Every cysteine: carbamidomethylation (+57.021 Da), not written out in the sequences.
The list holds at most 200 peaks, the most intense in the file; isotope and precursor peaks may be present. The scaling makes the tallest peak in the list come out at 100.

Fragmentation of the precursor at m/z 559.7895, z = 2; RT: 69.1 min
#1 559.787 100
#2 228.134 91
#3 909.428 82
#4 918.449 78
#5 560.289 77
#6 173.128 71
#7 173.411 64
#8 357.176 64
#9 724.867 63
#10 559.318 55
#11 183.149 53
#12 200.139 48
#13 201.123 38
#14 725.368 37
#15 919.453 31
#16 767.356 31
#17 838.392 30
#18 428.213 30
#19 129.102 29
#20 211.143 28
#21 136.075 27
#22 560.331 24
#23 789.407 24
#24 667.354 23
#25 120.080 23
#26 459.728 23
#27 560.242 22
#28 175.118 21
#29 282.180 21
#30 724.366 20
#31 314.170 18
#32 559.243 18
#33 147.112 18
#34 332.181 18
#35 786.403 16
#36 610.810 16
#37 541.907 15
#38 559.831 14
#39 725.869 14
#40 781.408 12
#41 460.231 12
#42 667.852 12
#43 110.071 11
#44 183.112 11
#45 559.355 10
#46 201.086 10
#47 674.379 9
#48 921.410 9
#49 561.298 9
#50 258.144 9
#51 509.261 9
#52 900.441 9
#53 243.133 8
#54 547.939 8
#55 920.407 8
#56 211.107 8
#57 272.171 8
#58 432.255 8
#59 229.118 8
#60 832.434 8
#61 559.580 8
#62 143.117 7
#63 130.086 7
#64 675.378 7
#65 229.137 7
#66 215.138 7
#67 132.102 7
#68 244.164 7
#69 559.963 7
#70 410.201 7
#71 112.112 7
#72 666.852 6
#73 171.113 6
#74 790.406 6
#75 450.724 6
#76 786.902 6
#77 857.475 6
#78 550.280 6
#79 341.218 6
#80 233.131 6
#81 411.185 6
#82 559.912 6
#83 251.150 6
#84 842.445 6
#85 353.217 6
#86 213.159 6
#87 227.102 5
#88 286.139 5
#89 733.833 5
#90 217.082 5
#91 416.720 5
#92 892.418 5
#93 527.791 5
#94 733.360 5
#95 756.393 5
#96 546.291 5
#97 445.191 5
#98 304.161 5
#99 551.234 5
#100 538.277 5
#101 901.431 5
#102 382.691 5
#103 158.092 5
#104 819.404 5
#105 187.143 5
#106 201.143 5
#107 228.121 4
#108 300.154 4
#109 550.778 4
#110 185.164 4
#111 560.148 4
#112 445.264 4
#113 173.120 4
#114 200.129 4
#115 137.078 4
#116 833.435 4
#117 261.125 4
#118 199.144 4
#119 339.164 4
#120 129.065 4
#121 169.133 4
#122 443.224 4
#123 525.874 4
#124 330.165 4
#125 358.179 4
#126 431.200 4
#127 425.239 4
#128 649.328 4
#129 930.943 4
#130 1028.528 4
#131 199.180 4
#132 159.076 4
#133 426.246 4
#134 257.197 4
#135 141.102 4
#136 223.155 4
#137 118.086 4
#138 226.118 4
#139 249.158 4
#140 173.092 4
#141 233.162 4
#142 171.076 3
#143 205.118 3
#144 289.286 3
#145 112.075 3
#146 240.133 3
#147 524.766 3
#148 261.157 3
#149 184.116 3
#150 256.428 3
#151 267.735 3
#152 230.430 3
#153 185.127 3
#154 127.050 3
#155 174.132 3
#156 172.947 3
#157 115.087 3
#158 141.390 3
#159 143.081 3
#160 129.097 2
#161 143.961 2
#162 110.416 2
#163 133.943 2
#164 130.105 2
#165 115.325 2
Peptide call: TVEDLEKER (prob. 99%)
Modified residues: none; Chemical formula: C46H79N13O19; Calculated mass: 1117.5615 Da; Error: +2.6 ppm; Bonds covered: 7 of 8; Taxon: Homo sapiens; Observed mass: 1117.564 Da; Termini: one end was not made by the enzyme; Residues the ladder does not order: L5-E6
Ions assigned:
| m/z | ion |
|---|---|
| 158.092 | y1-NH3 |
| 173.128 | a2 |
| 174.132 | a2 M+1 |
| 175.118 | y1 |
| 183.112 | b2-H2O |
| 184.116 | b2-H2O M+1 |
| 201.123 | b2 |
| 304.161 | y2 |
| 330.165 | b3 |
| 432.255 | y3 |
| 445.191 | b4 |
| 450.724 | y7-H2O 2+ |
| 459.728 | y7 2+ |
| 460.231 | y7 2+ M+1 |
| 509.261 | y8 2+ |
| 559.787 | precursor 2+ |
| 674.379 | y5 |
| 675.378 | y5 M+1 |
| 789.407 | y6 |
| 790.406 | y6 M+1 |
| 900.441 | y7-H2O |
| 901.431 | y7-NH3 |
| 918.449 | y7 |
| 919.453 | y7 M+1 |

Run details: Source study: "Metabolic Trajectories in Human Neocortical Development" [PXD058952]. The sample originates from Homo sapiens. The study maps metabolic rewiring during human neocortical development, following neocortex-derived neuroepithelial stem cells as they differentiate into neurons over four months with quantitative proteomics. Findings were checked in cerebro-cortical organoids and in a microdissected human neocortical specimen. Peptides were produced with trypsin as the protease. Instrument: Orbitrap Fusion; fragmentation: HCD.